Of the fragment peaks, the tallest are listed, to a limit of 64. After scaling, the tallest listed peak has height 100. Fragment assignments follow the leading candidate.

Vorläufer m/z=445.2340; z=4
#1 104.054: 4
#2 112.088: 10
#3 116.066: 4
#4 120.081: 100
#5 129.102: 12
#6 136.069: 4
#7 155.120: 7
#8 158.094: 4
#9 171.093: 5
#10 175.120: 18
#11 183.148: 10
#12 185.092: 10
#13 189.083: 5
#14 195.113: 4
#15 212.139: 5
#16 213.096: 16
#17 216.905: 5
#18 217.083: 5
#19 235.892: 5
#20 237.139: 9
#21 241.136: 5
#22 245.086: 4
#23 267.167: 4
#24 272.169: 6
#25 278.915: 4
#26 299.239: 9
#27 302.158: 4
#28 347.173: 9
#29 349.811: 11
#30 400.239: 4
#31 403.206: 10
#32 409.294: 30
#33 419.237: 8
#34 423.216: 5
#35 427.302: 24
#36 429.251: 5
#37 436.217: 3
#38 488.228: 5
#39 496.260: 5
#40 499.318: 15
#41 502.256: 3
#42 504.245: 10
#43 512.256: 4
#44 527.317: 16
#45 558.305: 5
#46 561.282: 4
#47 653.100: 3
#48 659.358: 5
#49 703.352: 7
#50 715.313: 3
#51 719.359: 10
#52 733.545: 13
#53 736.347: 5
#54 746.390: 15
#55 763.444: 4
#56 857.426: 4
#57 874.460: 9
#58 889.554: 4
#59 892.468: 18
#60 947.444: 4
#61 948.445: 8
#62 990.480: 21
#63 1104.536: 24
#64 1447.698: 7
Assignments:
120.081: immonium F
158.094: y1-17
175.120: y1
272.169: y2
419.237: y3
499.318: a5
504.245: y8^2
527.317: b5
558.305: y4-17
659.358: y5-17
746.390: y6-17
892.468: y7
1104.536: y9
Top candidate: KVAEVFPDESTRFPR
Match probability: 99%
Formula: C80H124N22O24 | Backbone bonds with an ion: 7 of 14 | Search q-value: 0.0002 | Species: Corynebacterium glutamicum

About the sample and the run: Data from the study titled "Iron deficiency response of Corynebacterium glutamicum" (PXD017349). Species: Corynebacterium glutamicum ATCC 13032. Cells disrupted by bead beating; soluble proteins digested in solution with trypsin; ultrafiltered through a 10 kDa filter; nanoLC-MS/MS shotgun (DDA) and SWATH-MS on a TripleTOF 6600. Experimental condition: strain: ATCC 13032; genotype: wild type; material: cells; medium: glucose minimal medium; time: late exponential phase; treatment: regular iron; dose: 36 µM iron. Proteins were proteolysed with trypsin. What were the spectra measured on? TripleTOF 6600.